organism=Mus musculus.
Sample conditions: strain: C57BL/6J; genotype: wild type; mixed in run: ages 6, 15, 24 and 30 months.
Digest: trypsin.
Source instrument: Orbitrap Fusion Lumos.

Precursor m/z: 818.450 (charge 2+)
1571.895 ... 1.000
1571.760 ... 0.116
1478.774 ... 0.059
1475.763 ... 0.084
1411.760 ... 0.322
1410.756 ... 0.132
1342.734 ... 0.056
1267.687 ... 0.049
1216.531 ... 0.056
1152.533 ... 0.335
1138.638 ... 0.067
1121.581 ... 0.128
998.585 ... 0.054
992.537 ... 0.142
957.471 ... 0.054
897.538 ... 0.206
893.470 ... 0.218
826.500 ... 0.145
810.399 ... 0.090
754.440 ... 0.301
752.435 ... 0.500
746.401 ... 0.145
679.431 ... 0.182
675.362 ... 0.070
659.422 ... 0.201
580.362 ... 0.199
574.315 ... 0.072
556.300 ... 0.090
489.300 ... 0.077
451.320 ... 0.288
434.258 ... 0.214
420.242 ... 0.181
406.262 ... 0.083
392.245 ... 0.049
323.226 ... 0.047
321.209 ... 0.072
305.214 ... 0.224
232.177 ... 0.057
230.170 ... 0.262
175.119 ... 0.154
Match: (+304.21)-EGM(+15.99)TAFVEK(+304.21)
Reliability: high
Intensity explained: 38%
Backbone bonds with an ion: 7 of 8
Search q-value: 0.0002
Taxon: Mus musculus
Residues whose order the peaks leave open: G2-M3
Peak assignments:
| m/z | ion |
|---|---|
| 305.21 | whole tag |
| 406.26 | a1 |
| 434.26 | b1 |
| 451.32 | y1 |
| 574.32 | b3-CH4SO |
| 580.36 | y2 |
| 675.36 | b4-CH4SO |
| 679.43 | y3 |
| 746.40 | b5-CH4SO |
| 810.40 | b5 |
| 826.50 | y4 |
| 893.47 | b6-CH4SO |
| 897.54 | y5 |
| 957.47 | b6 |
| 992.54 | b7-CH4SO |
| 998.59 | y6 |
| 1121.58 | b8-CH4SO |
| 1138.64 | y8-CH4SO |